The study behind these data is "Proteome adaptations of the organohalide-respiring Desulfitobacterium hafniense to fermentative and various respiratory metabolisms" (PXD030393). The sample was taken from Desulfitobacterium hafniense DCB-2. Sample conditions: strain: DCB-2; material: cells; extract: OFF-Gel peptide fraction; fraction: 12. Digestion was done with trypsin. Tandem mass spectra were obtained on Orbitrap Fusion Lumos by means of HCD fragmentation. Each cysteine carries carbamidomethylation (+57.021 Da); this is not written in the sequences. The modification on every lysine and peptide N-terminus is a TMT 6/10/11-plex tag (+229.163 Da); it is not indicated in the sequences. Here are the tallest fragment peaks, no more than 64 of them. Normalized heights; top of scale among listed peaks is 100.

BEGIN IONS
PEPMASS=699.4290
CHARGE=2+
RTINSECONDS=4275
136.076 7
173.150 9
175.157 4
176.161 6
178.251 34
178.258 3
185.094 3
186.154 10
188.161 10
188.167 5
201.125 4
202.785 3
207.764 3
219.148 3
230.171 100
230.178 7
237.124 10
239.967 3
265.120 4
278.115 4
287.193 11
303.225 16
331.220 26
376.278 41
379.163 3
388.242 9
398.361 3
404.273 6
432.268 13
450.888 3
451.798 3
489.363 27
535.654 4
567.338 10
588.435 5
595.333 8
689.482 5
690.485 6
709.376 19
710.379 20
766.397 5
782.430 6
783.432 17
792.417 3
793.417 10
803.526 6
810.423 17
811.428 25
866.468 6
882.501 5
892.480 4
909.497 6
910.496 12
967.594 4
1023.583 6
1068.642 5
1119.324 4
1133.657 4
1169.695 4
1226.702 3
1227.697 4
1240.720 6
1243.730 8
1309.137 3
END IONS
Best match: TTYNTVIK, 99%
Modifications: only the fixed ones
Mass error: +7.4 ppm
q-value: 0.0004
Species: Desulfitobacterium hafniense
Neutral mass: 1396.843 Da
Stretches of unproven order: none
Peak assignments: 136.076 imm. Y, 230.171 whole tag, 303.225 a(1), 331.220 b(1), 376.278 y(1), 379.163 int. TYN, 404.273 a(2), 432.268 b(2), 489.363 y(2), 567.338 a(3), 588.435 y(3), 595.333 b(3), 689.482 y(4), 709.376 b(4), 782.430 a(5), 792.417 b(5)-H2O, 803.526 y(5), 810.423 b(5), 909.497 b(6)